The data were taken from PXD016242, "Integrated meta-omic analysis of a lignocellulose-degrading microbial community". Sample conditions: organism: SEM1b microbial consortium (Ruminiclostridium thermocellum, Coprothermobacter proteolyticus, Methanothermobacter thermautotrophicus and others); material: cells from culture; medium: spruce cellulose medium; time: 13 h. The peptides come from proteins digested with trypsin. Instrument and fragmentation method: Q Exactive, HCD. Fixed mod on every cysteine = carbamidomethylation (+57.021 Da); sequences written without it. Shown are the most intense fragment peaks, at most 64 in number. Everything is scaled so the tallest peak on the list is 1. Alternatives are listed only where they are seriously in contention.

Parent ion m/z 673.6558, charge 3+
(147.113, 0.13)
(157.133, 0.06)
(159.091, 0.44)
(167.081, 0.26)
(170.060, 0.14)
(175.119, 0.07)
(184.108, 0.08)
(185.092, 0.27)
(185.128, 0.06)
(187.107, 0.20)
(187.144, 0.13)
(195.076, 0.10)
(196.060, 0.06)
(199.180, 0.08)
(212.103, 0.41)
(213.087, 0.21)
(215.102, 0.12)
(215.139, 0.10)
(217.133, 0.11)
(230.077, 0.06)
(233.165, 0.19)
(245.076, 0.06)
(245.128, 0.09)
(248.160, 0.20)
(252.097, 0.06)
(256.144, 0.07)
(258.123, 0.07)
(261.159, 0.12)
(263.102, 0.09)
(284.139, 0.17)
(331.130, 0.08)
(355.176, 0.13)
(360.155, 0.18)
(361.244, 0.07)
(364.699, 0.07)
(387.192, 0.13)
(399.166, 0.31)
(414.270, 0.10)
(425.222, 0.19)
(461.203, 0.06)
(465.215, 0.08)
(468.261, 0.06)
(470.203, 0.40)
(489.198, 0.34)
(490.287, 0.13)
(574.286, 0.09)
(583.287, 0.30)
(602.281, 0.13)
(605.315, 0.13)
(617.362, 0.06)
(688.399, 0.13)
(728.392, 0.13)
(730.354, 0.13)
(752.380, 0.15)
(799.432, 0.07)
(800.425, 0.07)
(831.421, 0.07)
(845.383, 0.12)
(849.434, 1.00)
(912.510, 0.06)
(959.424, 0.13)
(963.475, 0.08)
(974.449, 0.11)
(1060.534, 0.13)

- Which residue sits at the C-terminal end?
  Lysine, written K.

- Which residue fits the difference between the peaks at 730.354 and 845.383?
  Gap: 115.029 | Match: aspartate (D) | Residue mass: 115.027

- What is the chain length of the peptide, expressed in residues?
  17 residues.

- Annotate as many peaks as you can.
  147.113 -> y(1) | 248.160 -> y(2) | 361.244 -> y(3) | 490.287 -> y(4) | 605.315 -> y(5) | 752.380 -> y(6) | 849.434 -> y(7) | 425.222 -> y(7)^2 | 963.475 -> y(8) | 1060.534 -> y(9) | 213.087 -> b(2) | 399.166 -> b(3) | 470.203 -> b(4) | 583.287 -> b(5) | 730.354 -> b(6) | 845.383 -> b(7) | 959.424 -> b(8) | 831.421 -> y(7)-H2O | 195.076 -> b(2)-H2O | 185.092 -> a(2) | 157.133 -> int(AL-CO) | 184.108 -> int(NP-CO) | 185.128 -> int(AL) | 187.144 -> int(IT-CO) | 212.103 -> int(NP) | 215.139 -> int(IT) | 217.133 -> int(PF-CO) | 230.077 -> int(DN) | 233.165 -> int(LF-CO) | 245.076 -> int(DE) | 245.128 -> int(PF) | 256.144 -> int(PW-CO) | 258.123 -> int(WA) | 261.159 -> int(LF) | 263.102 -> int(FD) | 284.139 -> int(PW) | 355.176 -> int(PWA) | 360.155 -> int(PFD) | 468.261 -> int(PWAL) | 489.198 -> int(PFDE) | 602.281 -> int(PFDEI) | 159.091 -> immonium W

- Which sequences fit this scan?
  1) DPWALFDNPNPFDEITK	near certain

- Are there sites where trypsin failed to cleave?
  No, none.

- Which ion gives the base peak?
  mz=849.434; ion=y(7); description=the last 7 residues (PFDEITK), charge 1+